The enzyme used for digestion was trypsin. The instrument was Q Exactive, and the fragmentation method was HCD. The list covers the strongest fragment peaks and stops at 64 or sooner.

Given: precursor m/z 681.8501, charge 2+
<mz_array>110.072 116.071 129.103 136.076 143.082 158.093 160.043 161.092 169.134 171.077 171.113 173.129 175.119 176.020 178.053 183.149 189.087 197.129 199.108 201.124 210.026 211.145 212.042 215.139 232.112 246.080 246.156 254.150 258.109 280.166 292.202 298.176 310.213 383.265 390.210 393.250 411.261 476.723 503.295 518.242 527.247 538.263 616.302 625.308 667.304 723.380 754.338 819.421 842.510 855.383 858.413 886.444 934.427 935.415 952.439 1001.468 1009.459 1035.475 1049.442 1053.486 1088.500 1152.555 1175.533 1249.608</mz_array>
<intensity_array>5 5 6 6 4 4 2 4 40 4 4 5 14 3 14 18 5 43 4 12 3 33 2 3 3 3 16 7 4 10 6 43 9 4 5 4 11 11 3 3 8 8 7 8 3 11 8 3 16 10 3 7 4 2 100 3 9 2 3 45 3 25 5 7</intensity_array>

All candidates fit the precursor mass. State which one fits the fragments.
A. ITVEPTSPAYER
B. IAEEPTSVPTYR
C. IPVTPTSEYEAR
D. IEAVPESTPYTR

(C)
Matched b and y ion counts: 5 for A, 3 for B, 16 for C and 3 for D.

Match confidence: almost certain
Annotated peaks: 175.119 y1+ | 246.156 y2+ | 538.263 y4+ | 667.304 y5+ | 754.338 y6+ | 855.383 y7+ | 952.439 y8+ | 476.723 y8++ | 1053.486 y9+ | 527.247 y9++ | 1152.555 y10+ | 1249.608 y11+ | 625.308 y11++ | 211.145 b2+ | 310.213 b3+ | 411.261 b4+ | 158.093 y1-NH3+ | 934.427 y8-H2O+ | 935.415 y8-NH3+ | 1035.475 y9-H2O+ | 518.242 y9-H2O++ | 616.302 y11-H2O++ | 292.202 b3-H2O+ | 393.250 b4-H2O+ | 183.149 a2+ | 383.265 a4+ | 161.092 int(TS-CO) | 169.134 int(PV-CO) | 171.077 int(TS-H2O) | 171.113 int(TP-CO) | 173.129 int(VT-CO) | 189.087 int(TS) | 197.129 int(PV) | 199.108 int(TP) | 201.124 int(VT) | 280.166 int(PVT-H2O) | 298.176 int(PVT) | 136.076 imm(Y)